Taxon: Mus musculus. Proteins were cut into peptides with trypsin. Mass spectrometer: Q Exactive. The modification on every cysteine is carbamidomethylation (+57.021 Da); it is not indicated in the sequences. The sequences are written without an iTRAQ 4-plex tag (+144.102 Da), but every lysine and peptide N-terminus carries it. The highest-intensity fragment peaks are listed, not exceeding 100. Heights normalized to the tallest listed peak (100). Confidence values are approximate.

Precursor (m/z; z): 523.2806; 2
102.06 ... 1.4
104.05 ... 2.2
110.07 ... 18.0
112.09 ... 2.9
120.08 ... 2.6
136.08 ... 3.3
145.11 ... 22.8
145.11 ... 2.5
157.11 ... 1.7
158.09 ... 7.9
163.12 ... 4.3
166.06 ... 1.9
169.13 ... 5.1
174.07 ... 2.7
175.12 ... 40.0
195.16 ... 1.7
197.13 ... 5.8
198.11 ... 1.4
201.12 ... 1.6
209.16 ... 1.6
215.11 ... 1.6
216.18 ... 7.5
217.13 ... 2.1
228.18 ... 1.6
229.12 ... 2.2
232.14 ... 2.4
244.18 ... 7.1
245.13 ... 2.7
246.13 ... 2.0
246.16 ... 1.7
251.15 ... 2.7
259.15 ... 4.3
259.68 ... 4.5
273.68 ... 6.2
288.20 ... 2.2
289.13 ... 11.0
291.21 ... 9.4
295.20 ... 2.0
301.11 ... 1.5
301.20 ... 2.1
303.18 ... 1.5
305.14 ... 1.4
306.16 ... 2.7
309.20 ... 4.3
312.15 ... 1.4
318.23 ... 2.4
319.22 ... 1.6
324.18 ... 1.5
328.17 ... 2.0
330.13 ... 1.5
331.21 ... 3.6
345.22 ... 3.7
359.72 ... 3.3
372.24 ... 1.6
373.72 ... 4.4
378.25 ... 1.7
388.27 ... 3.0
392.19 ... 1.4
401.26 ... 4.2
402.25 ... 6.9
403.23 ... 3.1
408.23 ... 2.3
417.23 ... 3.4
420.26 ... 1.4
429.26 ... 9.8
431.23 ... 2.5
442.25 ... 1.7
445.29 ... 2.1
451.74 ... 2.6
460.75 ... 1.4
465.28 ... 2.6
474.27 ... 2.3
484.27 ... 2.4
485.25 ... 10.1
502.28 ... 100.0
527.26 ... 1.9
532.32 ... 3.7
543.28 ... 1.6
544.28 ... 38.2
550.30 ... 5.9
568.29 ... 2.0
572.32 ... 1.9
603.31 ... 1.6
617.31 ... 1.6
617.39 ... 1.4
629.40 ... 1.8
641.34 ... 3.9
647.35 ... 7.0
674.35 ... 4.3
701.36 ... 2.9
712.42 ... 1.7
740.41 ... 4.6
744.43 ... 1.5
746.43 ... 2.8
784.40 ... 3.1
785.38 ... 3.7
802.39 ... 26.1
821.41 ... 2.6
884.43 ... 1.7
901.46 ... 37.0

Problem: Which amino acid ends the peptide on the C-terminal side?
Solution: Residue: arginine (R).

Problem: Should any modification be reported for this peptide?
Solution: No, nothing to report.

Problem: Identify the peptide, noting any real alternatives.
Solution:
1. VGQDPVMR (near certain, 99%)

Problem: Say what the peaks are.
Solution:
imm M: 104.05
imm R-NH3: 112.09
tag ion: 145.11
y1-H2O: 157.11
y1-NH3: 158.09
int PV-CO: 169.13
y1: 175.12
int PV: 197.13
a1: 216.18
b1: 244.18
y2-NH3: 289.13
int GQD: 301.11
b2: 301.20
y2: 306.16
int DPV: 312.15
int PVM: 328.17
a3: 401.26
b3: 429.26
y4-H2O: 484.27
y4-NH3: 485.25
y4: 502.28
b4-NH3: 527.26
b4: 544.28
y5: 617.31
b5: 641.34
a6: 712.42
b6: 740.41
y7: 802.39